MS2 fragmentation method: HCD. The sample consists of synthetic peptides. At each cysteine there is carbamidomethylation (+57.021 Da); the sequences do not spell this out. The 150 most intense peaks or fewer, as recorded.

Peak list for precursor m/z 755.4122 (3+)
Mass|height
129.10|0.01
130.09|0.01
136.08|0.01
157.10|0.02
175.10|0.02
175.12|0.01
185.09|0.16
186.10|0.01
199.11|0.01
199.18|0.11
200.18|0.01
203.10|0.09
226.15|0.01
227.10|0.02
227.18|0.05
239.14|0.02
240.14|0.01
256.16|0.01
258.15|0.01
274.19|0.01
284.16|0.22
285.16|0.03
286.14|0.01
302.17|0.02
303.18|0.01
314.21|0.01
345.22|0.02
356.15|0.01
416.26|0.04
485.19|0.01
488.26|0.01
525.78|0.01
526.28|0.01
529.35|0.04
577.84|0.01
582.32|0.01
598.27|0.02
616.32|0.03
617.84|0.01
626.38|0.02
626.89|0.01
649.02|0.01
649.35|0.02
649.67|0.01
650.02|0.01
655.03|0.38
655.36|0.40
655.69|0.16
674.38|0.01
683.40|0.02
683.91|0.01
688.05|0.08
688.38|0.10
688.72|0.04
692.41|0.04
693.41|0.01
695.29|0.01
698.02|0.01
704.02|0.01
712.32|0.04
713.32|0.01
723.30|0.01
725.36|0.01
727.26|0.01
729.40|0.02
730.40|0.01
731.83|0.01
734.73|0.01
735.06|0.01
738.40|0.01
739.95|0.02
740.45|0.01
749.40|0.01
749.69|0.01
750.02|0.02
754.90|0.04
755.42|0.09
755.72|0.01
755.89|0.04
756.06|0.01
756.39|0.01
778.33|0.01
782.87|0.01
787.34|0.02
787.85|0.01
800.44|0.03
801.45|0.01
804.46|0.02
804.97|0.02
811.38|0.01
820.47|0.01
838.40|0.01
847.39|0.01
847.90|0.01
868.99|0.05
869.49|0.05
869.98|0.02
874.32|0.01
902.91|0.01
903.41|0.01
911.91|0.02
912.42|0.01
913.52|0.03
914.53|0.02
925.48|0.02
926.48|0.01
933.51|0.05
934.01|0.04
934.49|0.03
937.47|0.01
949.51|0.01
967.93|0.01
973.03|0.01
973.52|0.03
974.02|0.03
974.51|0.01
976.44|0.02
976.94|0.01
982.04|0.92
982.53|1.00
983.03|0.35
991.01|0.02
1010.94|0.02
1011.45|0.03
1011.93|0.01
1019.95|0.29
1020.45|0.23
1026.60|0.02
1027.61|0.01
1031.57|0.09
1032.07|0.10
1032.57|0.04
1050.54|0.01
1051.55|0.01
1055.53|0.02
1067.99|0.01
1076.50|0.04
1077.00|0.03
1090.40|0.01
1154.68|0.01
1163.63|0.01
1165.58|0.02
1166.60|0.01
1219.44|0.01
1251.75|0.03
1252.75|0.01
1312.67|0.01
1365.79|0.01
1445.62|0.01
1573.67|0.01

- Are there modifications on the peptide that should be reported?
  No reportable modification.

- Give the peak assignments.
  - a2, 175.10
- y1, 175.12
- b2-18, 185.09
- b2-18 isotope, 186.10
- int. PE-28, 199.11
- int. IL-28, 199.18
- int. IL-28 isotope, 200.18
- b2, 203.10
- int. PK, 226.15
- int. PE, 227.10
- int. IL, 227.18
- b3-18, 284.16
- b3-18 isotope, 285.16
- b3, 302.17
- b3 isotope, 303.18
- int. PEE, 356.15
- int. PEEE, 485.19
- y4, 488.26
- int. PEEEL, 598.27
- y5, 616.32
- y11^2, 626.38
- y11^2 isotope, 626.89
- y17^3, 655.03
- y17^3 isotope, 655.36
- y17^3 2nd isotope, 655.69
- y12^2, 683.40
- y12^2 isotope, 683.91
- y18^3, 688.05
- y18^3 isotope, 688.38
- y18^3 2nd isotope, 688.72
- int. PEEELN, 712.32
- int. PEEELN isotope, 713.32
- y6, 729.40
- y6 isotope, 730.40
- y13^2, 739.95
- y13^2 isotope, 740.45
- precursor-18^3, 749.40
- y7, 800.44
- y7 isotope, 801.45
- y14^2, 804.46
- y14^2 isotope, 804.97
- y15^2, 868.99
- y15^2 isotope, 869.49
- y8, 913.52
- y8 isotope, 914.53
- y16^2, 933.51
- y16^2 isotope, 934.01
- b18-17^2, 973.03
- y17-17^2, 973.52
- y17-17^2 isotope, 974.02
- y17-17^2 2nd isotope, 974.51
- y17^2, 982.04
- y17^2 isotope, 982.53
- y17^2 2nd isotope, 983.03
- y9, 1026.60
- y9 isotope, 1027.61
- y18^2, 1031.57
- y18^2 isotope, 1032.07
- y18^2 2nd isotope, 1032.57
- y11, 1251.75
- y11 isotope, 1252.75
- y12, 1365.79

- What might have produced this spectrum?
  1. TTVPEEELNPKILALQNAQR - 99%